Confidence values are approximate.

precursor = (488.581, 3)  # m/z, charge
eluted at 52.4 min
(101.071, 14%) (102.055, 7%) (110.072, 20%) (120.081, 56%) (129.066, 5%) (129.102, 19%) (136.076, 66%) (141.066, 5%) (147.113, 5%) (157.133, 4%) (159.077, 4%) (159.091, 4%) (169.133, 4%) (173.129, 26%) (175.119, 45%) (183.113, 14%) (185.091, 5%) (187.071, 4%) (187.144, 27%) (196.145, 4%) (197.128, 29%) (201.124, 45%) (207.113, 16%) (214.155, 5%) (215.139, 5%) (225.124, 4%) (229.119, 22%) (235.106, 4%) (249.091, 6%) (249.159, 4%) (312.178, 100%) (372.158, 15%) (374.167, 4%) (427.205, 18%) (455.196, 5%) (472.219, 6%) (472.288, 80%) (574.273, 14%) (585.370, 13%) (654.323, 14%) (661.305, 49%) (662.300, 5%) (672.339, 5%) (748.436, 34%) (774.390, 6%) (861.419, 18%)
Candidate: QLM(ox)TLSLSFDHR
Chance of being right: 0.99
Modified residues: oxidation on M3 | Formula: C63H102N18O20S | Share of listed intensity explained: 63% | Bond coverage: 7 of 11 | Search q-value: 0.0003 | Neutral mass: 1462.721 Da | Order not shown by the fragments: Q1-L5
Fragment assignments: 101.07 (a1) | 110.07 (imm. H) | 120.08 (imm. F) | 173.13 (LS-CO internal) | 175.12 (y1) | 183.11 (LS-H2O internal) | 187.14 (TL-CO internal) | 197.13 (TL-H2O internal) | 201.12 (LS internal) | 207.11 (SF-CO internal) | 214.16 (a2) | 215.14 (TL internal) | 225.12 (b2-NH3) | 235.11 (SF internal) | 249.09 (M(ox)T internal) | 312.18 (y2) | 372.16 (b3-NH3) | 427.21 (y3) | 472.22 (b4-H2O) | 574.27 (y4) | 661.31 (y5) | 672.34 (b6-H2O) | 774.39 (y6) | 861.42 (y7)

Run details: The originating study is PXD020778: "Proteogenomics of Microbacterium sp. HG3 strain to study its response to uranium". organism=Microbacterium sp. The peptides result from digestion with trypsin. For these measurements the instrument was Q Exactive HF.